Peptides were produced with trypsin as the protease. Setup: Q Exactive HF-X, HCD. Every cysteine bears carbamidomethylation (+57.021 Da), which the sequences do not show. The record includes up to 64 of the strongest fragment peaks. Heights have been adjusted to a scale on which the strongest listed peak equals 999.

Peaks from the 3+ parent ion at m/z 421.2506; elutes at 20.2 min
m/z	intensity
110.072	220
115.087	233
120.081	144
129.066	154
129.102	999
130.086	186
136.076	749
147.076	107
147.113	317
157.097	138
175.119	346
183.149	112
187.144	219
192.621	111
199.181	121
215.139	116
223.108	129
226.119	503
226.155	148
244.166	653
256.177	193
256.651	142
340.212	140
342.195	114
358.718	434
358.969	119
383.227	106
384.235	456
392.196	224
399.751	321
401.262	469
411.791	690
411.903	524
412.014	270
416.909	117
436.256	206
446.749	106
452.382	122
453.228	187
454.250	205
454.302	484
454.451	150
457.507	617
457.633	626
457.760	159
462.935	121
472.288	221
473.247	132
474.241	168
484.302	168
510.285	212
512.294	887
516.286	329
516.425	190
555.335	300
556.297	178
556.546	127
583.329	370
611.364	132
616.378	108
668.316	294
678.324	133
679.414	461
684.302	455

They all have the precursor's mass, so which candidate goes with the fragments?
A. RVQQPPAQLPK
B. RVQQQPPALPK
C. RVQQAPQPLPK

Candidate C. Matched ions (b and y): 7 for A, 7 for B and 11 for C.

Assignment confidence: 0.99
Peak annotations: y1-18 at 129.102, b4 at 512.294, y2 at 244.166, y4 at 454.302, y6 at 679.414, b3 at 384.235, b5 at 583.329, y1 at 147.113, a5 at 555.335, int(PQPL) at 436.256, b2 at 256.177, y1-17 at 130.086, a4 at 484.302, y2-18 at 226.155, b2-17^2+ at 120.081, b4^2+ at 256.651, y6^2+ at 340.212, b3^2+ at 192.621